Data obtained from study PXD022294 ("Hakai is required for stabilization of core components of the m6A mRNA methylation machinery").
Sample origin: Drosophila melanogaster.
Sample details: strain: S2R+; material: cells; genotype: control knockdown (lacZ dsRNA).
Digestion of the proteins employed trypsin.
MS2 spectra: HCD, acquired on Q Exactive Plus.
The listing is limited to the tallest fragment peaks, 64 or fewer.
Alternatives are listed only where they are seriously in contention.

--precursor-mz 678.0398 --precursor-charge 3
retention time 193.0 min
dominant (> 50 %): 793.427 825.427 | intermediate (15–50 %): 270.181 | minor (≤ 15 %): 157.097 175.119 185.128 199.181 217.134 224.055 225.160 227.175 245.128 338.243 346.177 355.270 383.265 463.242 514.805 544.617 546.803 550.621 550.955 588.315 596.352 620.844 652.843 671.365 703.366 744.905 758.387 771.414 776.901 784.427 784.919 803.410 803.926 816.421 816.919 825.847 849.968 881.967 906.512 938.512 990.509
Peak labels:
175.119 → y1
546.803 → y8++
652.843 → y10++
703.366 → y11++
776.901 → y12++
825.427 → y13++
881.967 → y14++
588.315 → y14+++
938.512 → y15++
157.097 → b2
270.181 → b3
383.265 → b4
596.352 → y5-CH4SO
514.805 → y8-CH4SO++
620.844 → y10-CH4SO++
671.365 → y11-CH4SO++
744.905 → y12-CH4SO++
793.427 → y13-CH4SO++
816.421 → y13-H2O++
816.919 → y13-NH3++
849.968 → y14-CH4SO++
906.512 → y15-CH4SO++
355.270 → a4
199.181 → internal LL-CO
217.134 → internal PF-CO
227.175 → internal LL
245.128 → internal PF
346.177 → internal PFT
Candidate sequences:
1) GVLLPFTPDIYRPM[Oxidation]LQR: almost certain
Mods: oxidation on M14 | Formula: C94H150N24O24S | Precursor mass error: +0.0 ppm | Matched intensity: 87% | Bond coverage: 8 of 16